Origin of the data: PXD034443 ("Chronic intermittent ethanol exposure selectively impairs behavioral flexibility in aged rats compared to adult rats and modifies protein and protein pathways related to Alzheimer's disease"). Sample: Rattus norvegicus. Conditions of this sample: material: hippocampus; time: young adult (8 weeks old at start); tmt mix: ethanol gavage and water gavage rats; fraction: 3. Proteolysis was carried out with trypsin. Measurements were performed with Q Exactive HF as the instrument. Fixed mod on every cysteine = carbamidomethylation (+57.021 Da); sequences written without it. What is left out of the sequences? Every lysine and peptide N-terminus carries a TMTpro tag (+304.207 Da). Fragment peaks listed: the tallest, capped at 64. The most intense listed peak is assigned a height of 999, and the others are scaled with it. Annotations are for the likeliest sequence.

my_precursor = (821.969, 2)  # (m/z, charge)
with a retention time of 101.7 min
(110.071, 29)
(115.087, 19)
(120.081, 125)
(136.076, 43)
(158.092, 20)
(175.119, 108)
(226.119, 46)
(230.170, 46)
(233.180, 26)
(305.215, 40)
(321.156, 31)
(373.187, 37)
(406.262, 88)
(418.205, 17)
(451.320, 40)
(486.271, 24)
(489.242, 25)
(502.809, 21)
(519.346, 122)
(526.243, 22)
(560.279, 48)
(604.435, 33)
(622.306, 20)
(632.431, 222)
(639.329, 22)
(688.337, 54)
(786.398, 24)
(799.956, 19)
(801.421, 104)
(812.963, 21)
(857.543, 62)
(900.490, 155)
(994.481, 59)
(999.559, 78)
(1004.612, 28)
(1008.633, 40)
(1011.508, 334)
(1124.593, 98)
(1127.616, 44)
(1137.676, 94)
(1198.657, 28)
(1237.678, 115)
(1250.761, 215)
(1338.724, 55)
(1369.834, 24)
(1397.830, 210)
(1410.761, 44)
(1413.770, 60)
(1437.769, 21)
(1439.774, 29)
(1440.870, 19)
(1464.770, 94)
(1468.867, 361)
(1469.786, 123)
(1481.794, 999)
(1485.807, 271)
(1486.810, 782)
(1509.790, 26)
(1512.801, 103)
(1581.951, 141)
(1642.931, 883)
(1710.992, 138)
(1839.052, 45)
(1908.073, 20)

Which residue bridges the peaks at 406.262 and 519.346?
Peak-to-peak difference 113.084; matches leucine or isoleucine (L/I), residue mass 113.084.

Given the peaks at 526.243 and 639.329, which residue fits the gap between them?
The distance between the peaks is 113.086, which fits the residue mass of leucine or isoleucine (L/I), 113.084.

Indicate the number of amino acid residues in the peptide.
Its length is 11 residues.

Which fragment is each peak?
y1	175.12
y4	526.24
y5	639.33
y6	786.40
y8	1011.51
y9	1124.59
y10	1237.68
b1	406.26
b2	519.35
b3	632.43
b5	857.54
b6	1004.61
y1-NH3	158.09
y2-NH3	321.16
y5-NH3	622.31
y8-NH3	994.48
a3	604.44
precursor-H2O++	812.96
precursor	1642.93
int(PQF)	373.19
int(LPQF)	486.27
Imm-F	120.08
Imm-Y	136.08
cleaved tag	305.22

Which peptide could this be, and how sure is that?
{"TLLPQFLGMYR": "99%"}

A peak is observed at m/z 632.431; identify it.
m/z 632.431, ion b3, the first 3 residues (TLL), charge 1+.

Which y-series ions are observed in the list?
y1, y4, y5, y6, y8, y9 and y10.